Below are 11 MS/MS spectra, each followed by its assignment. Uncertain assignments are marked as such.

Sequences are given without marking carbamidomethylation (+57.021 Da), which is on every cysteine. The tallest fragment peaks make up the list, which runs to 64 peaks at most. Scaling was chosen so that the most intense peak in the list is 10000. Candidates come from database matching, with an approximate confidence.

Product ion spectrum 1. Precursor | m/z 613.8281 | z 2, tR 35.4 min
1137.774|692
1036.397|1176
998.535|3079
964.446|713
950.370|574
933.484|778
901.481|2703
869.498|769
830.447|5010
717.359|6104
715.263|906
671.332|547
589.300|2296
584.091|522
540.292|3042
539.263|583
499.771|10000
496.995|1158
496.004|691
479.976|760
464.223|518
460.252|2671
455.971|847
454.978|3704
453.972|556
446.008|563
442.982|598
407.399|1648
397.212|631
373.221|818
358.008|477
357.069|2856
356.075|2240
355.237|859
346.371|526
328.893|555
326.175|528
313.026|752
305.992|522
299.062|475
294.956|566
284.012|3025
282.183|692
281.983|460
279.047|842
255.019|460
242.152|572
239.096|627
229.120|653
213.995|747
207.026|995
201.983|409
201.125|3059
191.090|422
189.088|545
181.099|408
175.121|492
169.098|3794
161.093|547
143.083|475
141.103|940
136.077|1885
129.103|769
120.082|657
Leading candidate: DLPAIQESPTR
Assignment confidence: 99%
Could also be: none
Monoisotopic mass: 1225.6303 Da
Identified fragments:
  175.12 y1 +R
  373.22 y3 +PT
  460.25 y4 +S
  589.30 y5 +E
  717.36 y6 +Q
  830.45 y7 +I
  901.48 y8 +A
  998.54 y9 +P
  499.77 y9++
  229.12 b2 +DL
  326.18 b3 +P
  397.21 b4 +A
  933.48 b9-H2O
  201.13 a2
  141.10 int. PA-CO
  169.10 int. PA
  242.15 int. IQ
  282.18 int. LPA

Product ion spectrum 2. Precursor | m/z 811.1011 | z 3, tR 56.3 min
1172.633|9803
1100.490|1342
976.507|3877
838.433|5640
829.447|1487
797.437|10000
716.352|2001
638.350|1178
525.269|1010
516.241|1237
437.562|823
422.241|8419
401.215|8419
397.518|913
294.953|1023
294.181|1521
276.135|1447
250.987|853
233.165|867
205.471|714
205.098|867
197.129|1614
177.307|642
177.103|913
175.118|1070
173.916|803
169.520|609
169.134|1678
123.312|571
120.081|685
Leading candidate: QLEAEPGLPPVQPVFITVDPER
Assignment confidence: 90%
Could also be: none
Monoisotopic mass: 2430.2795 Da
Identified fragments:
  175.12 y1 +R
  401.22 y3 +PE
  516.24 y4 +D
  716.35 y6 +TV
  829.45 y7 +I
  976.51 y8 +F
  1172.63 y10 +PV
  797.44 y14++
  838.43 b8
  169.13 int. PV-CO
  197.13 int. PV
  294.18 int. PPV
  422.24 int. PPVQ
  120.08 imm. F

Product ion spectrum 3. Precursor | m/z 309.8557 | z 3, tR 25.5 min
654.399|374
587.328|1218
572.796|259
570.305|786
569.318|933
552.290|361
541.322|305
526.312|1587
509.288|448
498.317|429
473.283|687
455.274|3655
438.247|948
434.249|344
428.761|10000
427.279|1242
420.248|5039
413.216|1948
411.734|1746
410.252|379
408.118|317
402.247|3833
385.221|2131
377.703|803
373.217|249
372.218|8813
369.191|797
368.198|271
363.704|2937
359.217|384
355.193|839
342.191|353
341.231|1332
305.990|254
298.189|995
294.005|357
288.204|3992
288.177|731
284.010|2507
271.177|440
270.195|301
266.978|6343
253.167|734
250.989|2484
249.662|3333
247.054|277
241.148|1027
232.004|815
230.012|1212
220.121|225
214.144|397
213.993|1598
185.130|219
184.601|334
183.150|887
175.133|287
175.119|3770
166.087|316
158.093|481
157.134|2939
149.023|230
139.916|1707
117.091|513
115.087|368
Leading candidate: ALRNANLR
Assignment confidence: 99%
Could also be: none
Monoisotopic mass: 926.5410 Da
Identified fragments:
  175.12 y1 +R
  288.20 y2 +L
  402.25 y3 +N
  473.28 y4 +A
  587.33 y5 +N
  372.22 y6++ +R
  428.76 y7++ +L
  185.13 b2 +AL
  341.23 b3 +R
  455.27 b4 +N
  526.31 b5 +A
  158.09 y1-NH3
  270.20 y2-H2O
  271.18 y2-NH3
  385.22 y3-NH3
  570.31 y5-NH3
  363.70 y6-NH3++
  420.25 y7-NH3++
  438.25 b4-NH3
  509.29 b5-NH3
  157.13 a2
  427.28 a4
  498.32 a5
  342.19 int. RNA
  413.22 int. NANL

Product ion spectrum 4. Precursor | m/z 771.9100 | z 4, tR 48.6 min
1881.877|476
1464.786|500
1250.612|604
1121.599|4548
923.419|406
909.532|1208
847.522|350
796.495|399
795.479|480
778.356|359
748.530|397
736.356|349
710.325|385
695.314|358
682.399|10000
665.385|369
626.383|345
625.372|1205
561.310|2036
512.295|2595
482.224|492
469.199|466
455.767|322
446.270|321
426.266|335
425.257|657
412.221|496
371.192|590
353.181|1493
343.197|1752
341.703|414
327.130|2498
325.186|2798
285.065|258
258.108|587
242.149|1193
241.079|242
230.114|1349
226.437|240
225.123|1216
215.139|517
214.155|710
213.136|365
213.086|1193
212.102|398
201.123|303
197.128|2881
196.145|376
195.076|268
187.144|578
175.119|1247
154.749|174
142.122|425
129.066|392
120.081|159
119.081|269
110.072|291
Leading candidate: LTQLQELDLSNNHLETLPDNLGLSHLR with an M+1 precursor
Assignment confidence: 85%
Could also be: none
Monoisotopic mass: 3082.6047 Da
Identified fragments:
  175.12 y1 +R
  425.26 y3 +HL
  213.14 y3++
  512.30 y4 +S
  625.37 y5 +L
  682.40 y6 +G
  341.70 y6++
  795.48 y7 +L
  909.53 y8 +N
  1121.60 y10 +PD
  561.31 y10++
  1464.79 y13 +ETL
  215.14 b2 +LT
  343.20 b3 +Q
  665.39 y6-NH3
  446.27 y8-H2O++
  197.13 b2-H2O
  325.19 b3-H2O
  187.14 a2
  201.12 int. LS
  212.10 int. TQ-H2O
  213.09 int. PD
  214.16 int. QL-CO
  230.11 int. TQ
  242.15 int. QL
  258.11 int. QE
  327.13 int. PDN
  353.18 int. LQE-H2O
  371.19 int. LQE
  110.07 imm. H

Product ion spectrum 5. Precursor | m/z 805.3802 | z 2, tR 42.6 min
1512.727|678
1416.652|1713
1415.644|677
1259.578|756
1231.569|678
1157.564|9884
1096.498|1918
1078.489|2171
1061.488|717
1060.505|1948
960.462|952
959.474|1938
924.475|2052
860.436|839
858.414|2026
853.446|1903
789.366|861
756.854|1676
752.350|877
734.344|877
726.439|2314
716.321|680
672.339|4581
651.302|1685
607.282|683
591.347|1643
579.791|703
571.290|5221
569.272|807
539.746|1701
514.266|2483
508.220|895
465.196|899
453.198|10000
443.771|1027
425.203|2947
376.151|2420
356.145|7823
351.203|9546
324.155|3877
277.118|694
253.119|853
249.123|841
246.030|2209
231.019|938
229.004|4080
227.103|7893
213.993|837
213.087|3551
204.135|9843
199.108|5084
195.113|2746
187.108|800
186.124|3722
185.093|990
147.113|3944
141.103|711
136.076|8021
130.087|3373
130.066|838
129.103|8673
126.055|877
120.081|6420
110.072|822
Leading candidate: PPEEPTTWTGYFGK
Assignment confidence: 99%
Could also be: none
Monoisotopic mass: 1608.7460 Da
Identified fragments:
  147.11 y1 +K
  204.14 y2 +G
  351.20 y3 +F
  514.27 y4 +Y
  571.29 y5 +G
  672.34 y6 +T
  858.41 y7 +W
  959.47 y8 +T
  1060.51 y9 +T
  1157.56 y10 +P
  1415.64 y12 +EE
  756.85 y13++ +P
  195.11 b2 +PP
  324.16 b3 +E
  453.20 b4 +E
  651.30 b6 +PT
  752.35 b7 +T
  1096.50 b10 +WTG
  1259.58 b11 +Y
  129.10 y1-H2O
  130.09 y1-NH3
  186.12 y2-H2O
  187.11 y2-NH3
  734.34 b7-H2O
  1078.49 b10-H2O
  425.20 a4
  1231.57 a11
  199.11 int. PT
  227.10 int. PE
  356.15 int. PEE
  508.22 int. WTGY
  120.08 imm. F
  136.08 imm. Y

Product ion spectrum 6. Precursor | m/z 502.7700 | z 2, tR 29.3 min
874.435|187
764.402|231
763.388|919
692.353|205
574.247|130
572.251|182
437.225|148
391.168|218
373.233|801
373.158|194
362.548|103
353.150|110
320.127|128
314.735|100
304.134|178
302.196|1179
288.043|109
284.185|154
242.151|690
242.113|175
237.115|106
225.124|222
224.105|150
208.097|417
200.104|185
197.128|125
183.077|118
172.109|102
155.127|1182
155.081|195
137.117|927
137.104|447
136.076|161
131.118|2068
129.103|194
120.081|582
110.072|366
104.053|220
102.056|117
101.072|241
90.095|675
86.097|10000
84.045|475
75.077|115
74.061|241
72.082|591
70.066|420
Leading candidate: LQATSISQ(+0.98)R
Assignment confidence: 70%
Could also be: none
Identified fragments:
  692.35 y6
  763.39 y7 +A
  242.15 b2 +LQ
  874.44 y8-NH3
  437.23 y8-H2O++
  225.12 b2-NH3
  172.11 int. QA-CO
  200.10 int. QA
  74.06 imm. T
  84.05 imm. Q-NH3
  86.10 imm. L/I
  101.07 imm. Q

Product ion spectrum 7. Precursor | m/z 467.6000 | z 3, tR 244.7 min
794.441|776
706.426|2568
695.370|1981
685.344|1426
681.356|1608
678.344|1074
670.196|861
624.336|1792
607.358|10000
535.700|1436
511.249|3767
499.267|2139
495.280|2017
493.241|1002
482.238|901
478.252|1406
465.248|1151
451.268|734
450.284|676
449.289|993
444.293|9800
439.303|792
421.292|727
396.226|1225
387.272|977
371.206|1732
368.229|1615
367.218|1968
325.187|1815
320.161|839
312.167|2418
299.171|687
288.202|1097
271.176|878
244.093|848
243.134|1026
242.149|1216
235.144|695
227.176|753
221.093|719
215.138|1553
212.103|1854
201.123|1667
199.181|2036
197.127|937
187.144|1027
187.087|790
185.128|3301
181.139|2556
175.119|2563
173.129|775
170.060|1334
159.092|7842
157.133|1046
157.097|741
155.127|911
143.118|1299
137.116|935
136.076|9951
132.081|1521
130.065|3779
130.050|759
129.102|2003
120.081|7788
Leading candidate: PNLADLAVYGVLR
Assignment confidence: 90%
Could also be: none
Monoisotopic mass: 1399.7823 Da
Identified fragments:
  175.12 y1 +R
  288.20 y2 +L
  387.27 y3 +V
  444.29 y4 +G
  607.36 y5 +Y
  706.43 y6 +V
  212.10 b2 +PN
  325.19 b3 +L
  396.23 b4 +A
  511.25 b5 +D
  624.34 b6 +L
  695.37 b7 +A
  794.44 b8 +V
  271.18 y2-NH3
  493.24 b5-H2O
  678.34 b7-NH3
  368.23 a4
  129.10 int. GV-CO
  157.10 int. GV
  157.13 int. LA-CO
  185.13 int. LA
  221.09 int. YG
  299.17 int. NLA
  320.16 int. VYG
  136.08 imm. Y

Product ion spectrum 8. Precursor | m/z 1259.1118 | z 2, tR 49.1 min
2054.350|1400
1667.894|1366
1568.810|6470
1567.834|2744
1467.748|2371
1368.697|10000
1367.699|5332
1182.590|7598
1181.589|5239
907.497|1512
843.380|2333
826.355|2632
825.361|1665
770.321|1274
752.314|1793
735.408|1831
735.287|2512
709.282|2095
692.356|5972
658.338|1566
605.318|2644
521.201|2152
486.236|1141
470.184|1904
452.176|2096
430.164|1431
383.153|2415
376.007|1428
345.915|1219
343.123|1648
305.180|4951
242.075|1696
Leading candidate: (+43.01)-M(+15.99)SGDLSSNVTVSVTSSTISSNVASK
Assignment confidence: 90%
Could also be: none
Monoisotopic mass: 2516.1912 Da
Identified fragments:
  305.18 y3 +ASK
  605.32 y6 +SNV
  692.36 y7 +S
  1181.59 y12
  1367.70 y14 +SV
  1567.83 y16 +TV
  1182.59 y12 isotope

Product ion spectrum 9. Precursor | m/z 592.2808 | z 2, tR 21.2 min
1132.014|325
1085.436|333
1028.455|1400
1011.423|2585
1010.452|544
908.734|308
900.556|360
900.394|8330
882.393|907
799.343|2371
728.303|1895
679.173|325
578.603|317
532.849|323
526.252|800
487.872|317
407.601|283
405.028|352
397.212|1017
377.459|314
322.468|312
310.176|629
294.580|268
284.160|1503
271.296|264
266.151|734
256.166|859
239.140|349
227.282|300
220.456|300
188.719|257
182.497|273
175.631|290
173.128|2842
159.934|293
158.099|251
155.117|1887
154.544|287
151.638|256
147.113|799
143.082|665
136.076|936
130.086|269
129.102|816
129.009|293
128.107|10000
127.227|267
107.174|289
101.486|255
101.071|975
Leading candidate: (+42.01)-LQTASDESYK
Assignment confidence: 99%
Could also be: none
Monoisotopic mass: 1182.5404 Da
Identified fragments:
  147.11 y1 +K
  310.18 y2 +Y
  397.21 y3 +S
  526.25 y4 +E
  728.30 y6 +SD
  799.34 y7 +A
  900.39 y8 +T
  1028.46 y9 +Q
  284.16 b2 +(+42.01)-LQ
  129.10 y1-H2O
  130.09 y1-NH3
  882.39 y8-H2O
  1010.45 y9-H2O
  1011.42 y9-NH3
  266.15 b2-H2O
  128.11 a1
  256.17 a2
  101.07 imm. Q
  136.08 imm. Y

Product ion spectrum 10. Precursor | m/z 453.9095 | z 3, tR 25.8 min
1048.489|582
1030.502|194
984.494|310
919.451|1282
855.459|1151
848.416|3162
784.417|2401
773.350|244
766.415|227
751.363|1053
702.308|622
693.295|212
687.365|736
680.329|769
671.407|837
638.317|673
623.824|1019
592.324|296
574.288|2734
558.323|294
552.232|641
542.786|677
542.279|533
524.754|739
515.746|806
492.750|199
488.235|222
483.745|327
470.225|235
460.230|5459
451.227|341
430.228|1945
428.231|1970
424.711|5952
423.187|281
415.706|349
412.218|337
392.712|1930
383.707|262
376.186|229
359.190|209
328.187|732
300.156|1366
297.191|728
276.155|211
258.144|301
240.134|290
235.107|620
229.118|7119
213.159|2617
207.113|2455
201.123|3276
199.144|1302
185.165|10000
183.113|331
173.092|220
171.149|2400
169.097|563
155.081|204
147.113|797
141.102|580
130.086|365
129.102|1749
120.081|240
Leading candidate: IVVEAPAKEM(+15.99)EK
Assignment confidence: 99%
Could also be: none
Monoisotopic mass: 1358.7116 Da
Identified fragments:
  147.11 y1 +K
  276.16 y2 +E
  423.19 y3 +M(+15.99)
  552.23 y4 +E
  680.33 y5 +K
  751.36 y6 +A
  376.19 y6++
  848.42 y7 +P
  424.71 y7++
  919.45 y8 +A
  460.23 y8++
  1048.49 y9 +E
  524.75 y9++
  574.29 y10++ +V
  623.82 y11++ +V
  213.16 b2 +IV
  542.79 b10++
  129.10 y1-H2O
  130.09 y1-NH3
  258.14 y2-H2O
  359.19 y3-CH4SO
  488.24 y4-CH4SO
  687.37 y6-CH4SO
  784.42 y7-CH4SO
  392.71 y7-CH4SO++
  415.71 y7-H2O++
  855.46 y8-CH4SO
  428.23 y8-CH4SO++
  451.23 y8-H2O++
  984.49 y9-CH4SO
  492.75 y9-CH4SO++
  515.75 y9-H2O++
  185.17 a2
  141.10 int. AP-CO
  169.10 int. AP
  171.15 int. VV-CO
  199.14 int. VV
  201.12 int. VE-CO
  229.12 int. VE
  240.13 int. APA
  297.19 int. PAK
  300.16 int. VEA
  328.19 int. VVE
  702.31 int. PAKEM(+15.99)E

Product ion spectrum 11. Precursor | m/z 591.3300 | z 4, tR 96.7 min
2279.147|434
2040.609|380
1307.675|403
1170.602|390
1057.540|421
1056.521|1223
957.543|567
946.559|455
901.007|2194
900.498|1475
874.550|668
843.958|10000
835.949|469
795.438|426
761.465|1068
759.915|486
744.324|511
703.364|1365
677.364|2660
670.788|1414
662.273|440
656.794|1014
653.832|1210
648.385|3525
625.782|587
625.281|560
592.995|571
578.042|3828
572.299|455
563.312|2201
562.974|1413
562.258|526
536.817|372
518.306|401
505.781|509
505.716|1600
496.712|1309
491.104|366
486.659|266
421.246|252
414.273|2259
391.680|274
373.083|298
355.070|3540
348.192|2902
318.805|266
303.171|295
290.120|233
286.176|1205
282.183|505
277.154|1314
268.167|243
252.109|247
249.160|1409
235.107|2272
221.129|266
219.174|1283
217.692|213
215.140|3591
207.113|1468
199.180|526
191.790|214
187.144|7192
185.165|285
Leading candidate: TLAYLLPAIVHINHQPYLER with an M+1 precursor
Assignment confidence: 70%
Could also be: TLAYLLPAIVHIN(+0.98)HQPYLER 10%; TLAYLLPAIVHINHQ(+0.98)PYLER 10%
Identified fragments for the leading candidate:
  677.36 y5
  1056.52 y8 +NHQ
  653.83 y10++ +HI
  703.36 y11++ +V
  759.92 y12++ +I
  795.44 y13++ +A
  843.96 y14++ +P
  562.97 y14+++
  900.50 y15++ +L
  215.14 b2 +TL
  286.18 b3 +A
  268.17 b3-H2O
  187.14 a2
  207.11 int. AY-CO
  235.11 int. AY
  249.16 int. YL-CO
  252.11 int. NH
  277.15 int. YL
  282.18 int. LPA
  348.19 int. LAY
  518.31 int. PAIVH
  563.31 y14+++ isotope
  901.01 y15++ isotope

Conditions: Sample organism: Homo sapiens. Digest: trypsin. Ion dissociation was performed by HCD.